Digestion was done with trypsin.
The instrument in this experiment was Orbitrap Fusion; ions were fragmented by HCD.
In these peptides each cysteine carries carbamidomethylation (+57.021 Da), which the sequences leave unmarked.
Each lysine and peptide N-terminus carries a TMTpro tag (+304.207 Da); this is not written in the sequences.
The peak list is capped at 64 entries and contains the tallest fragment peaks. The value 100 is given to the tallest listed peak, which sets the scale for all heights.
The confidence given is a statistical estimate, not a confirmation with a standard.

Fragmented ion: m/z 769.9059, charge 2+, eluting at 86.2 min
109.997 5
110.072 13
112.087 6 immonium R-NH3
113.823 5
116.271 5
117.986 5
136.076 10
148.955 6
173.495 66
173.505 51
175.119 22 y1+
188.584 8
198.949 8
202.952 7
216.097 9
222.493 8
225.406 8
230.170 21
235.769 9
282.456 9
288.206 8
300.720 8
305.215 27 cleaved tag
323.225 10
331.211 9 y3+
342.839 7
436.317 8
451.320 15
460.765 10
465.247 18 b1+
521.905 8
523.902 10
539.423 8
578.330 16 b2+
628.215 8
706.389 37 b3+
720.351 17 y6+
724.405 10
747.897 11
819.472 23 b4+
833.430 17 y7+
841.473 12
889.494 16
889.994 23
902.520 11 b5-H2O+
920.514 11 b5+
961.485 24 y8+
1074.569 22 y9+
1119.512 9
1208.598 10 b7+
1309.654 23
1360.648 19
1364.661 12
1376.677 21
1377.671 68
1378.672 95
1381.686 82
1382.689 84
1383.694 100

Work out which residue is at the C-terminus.
It is arginine (R).

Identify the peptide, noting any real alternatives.
CLQITCQVGR, 99%

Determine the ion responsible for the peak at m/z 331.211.
m/z 331.211, ion y3+, the last 3 residues (VGR), charge 1+.

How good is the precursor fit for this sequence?
The computed m/z is 769.9088; the error is therefore -3.7 ppm.

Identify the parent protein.
Integrin alpha-V (Itgav, P43406), residues 905 to 914.